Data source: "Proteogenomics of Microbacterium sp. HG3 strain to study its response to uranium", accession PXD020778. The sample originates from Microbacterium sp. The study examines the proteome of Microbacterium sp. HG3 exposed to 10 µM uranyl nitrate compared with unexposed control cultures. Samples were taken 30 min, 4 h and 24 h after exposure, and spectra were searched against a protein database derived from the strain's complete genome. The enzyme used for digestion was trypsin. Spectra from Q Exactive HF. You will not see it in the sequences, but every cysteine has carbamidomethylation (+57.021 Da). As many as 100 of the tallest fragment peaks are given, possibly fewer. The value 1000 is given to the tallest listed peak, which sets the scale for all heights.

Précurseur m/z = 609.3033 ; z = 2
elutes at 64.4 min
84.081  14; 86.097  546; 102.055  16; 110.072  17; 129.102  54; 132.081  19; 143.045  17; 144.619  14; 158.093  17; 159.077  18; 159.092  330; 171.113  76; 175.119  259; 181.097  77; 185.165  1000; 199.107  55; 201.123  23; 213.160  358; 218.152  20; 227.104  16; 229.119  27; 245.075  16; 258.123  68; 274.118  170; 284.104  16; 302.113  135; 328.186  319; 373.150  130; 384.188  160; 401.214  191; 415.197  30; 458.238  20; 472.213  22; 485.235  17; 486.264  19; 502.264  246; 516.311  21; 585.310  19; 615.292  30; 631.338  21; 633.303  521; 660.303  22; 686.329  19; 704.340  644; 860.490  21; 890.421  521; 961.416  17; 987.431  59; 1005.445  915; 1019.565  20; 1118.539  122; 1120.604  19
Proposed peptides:
* VLDWAMTPER - 99%
Mods: none; Formula: C54H84N14O16S; Calculated monoisotopic mass: 1216.5910 Da; Share of listed intensity explained: 94%; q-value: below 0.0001; Precursor neutral mass: 1216.592 Da; Residues the ladder does not order: P8-E9
Fragment assignments:
a2 185.165
y8 1005.445
y6 704.340
imm(L/I) 86.097
y7 890.421
y5 633.303
b2 213.160
imm(W) 159.092
b3 328.186
y1 175.119
y4 502.264
y3 401.214
DW-CO internal 274.118
y3-NH3 384.188
DW internal 302.113
DWA internal 373.150
y9 1118.539
TP-H2O internal 181.097
TP-CO internal 171.113
WA internal 258.123
y8-H2O 987.431
TP internal 199.107
LDW internal 415.197
y5-H2O 615.292
LD internal 229.119
LD-CO internal 201.123
y6-H2O 686.329
y1-NH3 158.093
y4-NH3 485.235
PE internal 227.104
imm(E) 102.055